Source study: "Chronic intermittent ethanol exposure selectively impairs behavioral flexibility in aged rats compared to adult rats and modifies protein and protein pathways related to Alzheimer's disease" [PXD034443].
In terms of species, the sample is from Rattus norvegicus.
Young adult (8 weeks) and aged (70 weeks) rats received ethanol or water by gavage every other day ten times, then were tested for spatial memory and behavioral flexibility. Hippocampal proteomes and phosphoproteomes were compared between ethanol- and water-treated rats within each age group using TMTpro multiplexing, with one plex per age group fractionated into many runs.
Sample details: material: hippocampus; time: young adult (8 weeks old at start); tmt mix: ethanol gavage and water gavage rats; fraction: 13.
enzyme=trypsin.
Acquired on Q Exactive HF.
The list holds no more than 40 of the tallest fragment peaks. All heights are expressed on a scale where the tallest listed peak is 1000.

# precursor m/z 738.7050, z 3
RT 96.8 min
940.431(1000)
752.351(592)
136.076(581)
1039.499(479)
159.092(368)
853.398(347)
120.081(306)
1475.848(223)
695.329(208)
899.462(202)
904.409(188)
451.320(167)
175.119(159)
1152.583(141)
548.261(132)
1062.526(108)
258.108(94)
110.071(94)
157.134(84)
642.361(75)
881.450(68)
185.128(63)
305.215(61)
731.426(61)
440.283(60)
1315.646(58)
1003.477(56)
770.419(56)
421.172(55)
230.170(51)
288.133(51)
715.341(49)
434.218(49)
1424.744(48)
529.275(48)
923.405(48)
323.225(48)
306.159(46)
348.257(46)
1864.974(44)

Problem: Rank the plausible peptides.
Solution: LAWTGIQEYLVSTGFNQMR - 99%

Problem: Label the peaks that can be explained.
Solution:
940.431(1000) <y8>
752.351(592) <y6>
136.076(581) <Y immonium>
1039.499(479) <y9>
159.092(368) <W immonium>
853.398(347) <y7>
120.081(306) <F immonium>
1475.848(223) <unknown>
695.329(208) <y5>
899.462(202) <b8>
904.409(188) <unknown>
451.320(167) <unknown>
175.119(159) <y1>
1152.583(141) <y10>
548.261(132) <y4>
1062.526(108) <b9>
258.108(94) <int QE>
110.071(94) <unknown>
157.134(84) <a2>
642.361(75) <b6>
881.450(68) <b8-H2O>
185.128(63) <b2>
305.215(61) <unknown>
731.426(61) <unknown>
440.283(60) <unknown>
1315.646(58) <y11>
1003.477(56) <unknown>
770.419(56) <b7>
421.172(55) <int QEY>
230.170(51) <unknown>
288.133(51) <int WT>
715.341(49) <unknown>
434.218(49) <y3>
1424.744(48) <unknown>
529.275(48) <b5>
923.405(48) <y8-NH3>
323.225(48) <unknown>
306.159(46) <y2>
348.257(46) <unknown>
1864.974(44) <unknown>

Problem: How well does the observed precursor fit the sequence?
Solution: By calculation the m/z is 738.7053, which means an error of -0.3 ppm.

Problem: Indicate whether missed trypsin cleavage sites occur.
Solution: The peptide contains none.